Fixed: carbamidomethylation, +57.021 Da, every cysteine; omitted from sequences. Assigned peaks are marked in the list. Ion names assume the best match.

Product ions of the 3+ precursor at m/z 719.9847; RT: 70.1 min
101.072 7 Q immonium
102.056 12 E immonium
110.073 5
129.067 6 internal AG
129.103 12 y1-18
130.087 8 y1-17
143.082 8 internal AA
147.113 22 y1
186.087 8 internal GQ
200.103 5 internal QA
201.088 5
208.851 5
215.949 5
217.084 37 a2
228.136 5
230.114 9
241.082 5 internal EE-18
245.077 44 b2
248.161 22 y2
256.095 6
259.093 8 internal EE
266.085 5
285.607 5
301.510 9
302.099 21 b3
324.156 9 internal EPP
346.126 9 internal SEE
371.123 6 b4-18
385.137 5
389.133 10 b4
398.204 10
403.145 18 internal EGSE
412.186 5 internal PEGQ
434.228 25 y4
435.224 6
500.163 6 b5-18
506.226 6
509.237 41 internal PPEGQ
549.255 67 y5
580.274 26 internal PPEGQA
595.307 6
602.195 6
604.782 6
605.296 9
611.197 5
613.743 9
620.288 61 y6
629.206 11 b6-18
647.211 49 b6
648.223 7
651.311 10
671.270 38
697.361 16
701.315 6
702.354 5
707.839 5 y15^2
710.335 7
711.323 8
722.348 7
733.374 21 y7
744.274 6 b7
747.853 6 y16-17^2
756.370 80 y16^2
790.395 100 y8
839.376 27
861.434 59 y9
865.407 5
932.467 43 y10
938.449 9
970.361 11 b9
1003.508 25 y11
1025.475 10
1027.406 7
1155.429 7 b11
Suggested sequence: DEGSEEPPEGQAAAGLAN[Deamidated]GETK, 0.99
Molecular formula: C87H136N24O40 | Calculated mass: 2156.9346 Da | Precursor mass error: -1.1 ppm | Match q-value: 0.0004 | Precursor neutral mass: 2156.932 Da | Residues whose order the peaks leave open: D1-E2, P8-E9, G10-Q11, G19-E20

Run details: Sample conditions: organism: Gallus gallus; fraction: high-pH fraction 7. The peptides come from proteins digested with trypsin. Mass spectrometer Q Exactive, fragmentation HCD.